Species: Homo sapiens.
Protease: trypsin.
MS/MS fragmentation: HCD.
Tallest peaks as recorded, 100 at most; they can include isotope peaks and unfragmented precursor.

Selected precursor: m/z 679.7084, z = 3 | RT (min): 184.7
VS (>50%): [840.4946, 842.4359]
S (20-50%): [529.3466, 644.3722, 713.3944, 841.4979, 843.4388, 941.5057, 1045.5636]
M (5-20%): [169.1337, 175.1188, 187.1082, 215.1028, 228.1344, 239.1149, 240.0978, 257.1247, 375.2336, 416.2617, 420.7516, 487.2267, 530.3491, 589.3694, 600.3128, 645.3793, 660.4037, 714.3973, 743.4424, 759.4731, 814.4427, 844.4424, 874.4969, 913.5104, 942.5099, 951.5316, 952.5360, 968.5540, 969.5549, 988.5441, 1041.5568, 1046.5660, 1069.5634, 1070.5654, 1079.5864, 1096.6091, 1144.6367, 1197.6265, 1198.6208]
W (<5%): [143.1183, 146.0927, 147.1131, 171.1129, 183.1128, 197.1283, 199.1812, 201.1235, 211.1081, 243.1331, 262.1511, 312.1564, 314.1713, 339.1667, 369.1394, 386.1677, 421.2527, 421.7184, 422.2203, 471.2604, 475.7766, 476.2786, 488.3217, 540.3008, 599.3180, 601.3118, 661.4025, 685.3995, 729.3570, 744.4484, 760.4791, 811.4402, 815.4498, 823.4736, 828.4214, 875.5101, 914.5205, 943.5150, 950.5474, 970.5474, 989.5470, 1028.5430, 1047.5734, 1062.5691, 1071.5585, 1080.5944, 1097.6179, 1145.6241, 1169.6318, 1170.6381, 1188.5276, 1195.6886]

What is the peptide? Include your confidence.
#1 GRTGDLLEVQQPVDLGALR - 99%

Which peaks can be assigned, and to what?
y1 at 175.1188; y4 at 416.2617; y5 at 529.3466; y6 at 644.3722; y7 at 743.4424; y8 at 840.4946; y8++ at 420.7516; y9 at 968.5540; y10 at 1096.6091; y11 at 1195.6886; b5 at 487.2267; b6 at 600.3128; b7 at 713.3944; b8 at 842.4359; b8++ at 421.7184; b9 at 941.5057; b9++ at 471.2604; b10 at 1069.5634; b11 at 1197.6265; b11++ at 599.3180; b15++ at 811.4402; y8-NH3 at 823.4736; y9-H2O at 950.5474; y9-NH3 at 951.5316; y9-H2O++ at 475.7766; y10-NH3 at 1079.5864; y10-NH3++ at 540.3008; a7 at 685.3995; a8 at 814.4427; a9 at 913.5104; a11 at 1169.6318; int(LG-CO) at 143.1183; int(PV-CO) at 169.1337; int(LG) at 171.1129; int(VD-CO) at 187.1082; int(PV) at 197.1283; int(VD) at 215.1028; int(VQ) at 228.1344; int(LE) at 243.1331; int(QQ) at 257.1247; int(PVD) at 312.1564; y8++ isotope at 421.2527; b8++ isotope at 422.2203; y9-H2O++ isotope at 476.2786; y5 isotope at 530.3491; b6 isotope at 601.3118; y6 isotope at 645.3793; b7 isotope at 714.3973; y7 isotope at 744.4484; a8 isotope at 815.4498; y8 isotope at 841.4979; b8 isotope at 843.4388; b8 2nd isotope at 844.4424; a9 isotope at 914.5205; b9 isotope at 942.5099; b9 2nd isotope at 943.5150; y9-NH3 isotope at 952.5360; y9 isotope at 969.5549; b10 isotope at 1070.5654; y10-NH3 isotope at 1080.5944; y10 isotope at 1097.6179; a11 isotope at 1170.6381; b11 isotope at 1198.6208

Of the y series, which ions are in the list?
y1, y4, y5, y6, y7, y8, y9, y10 and y11.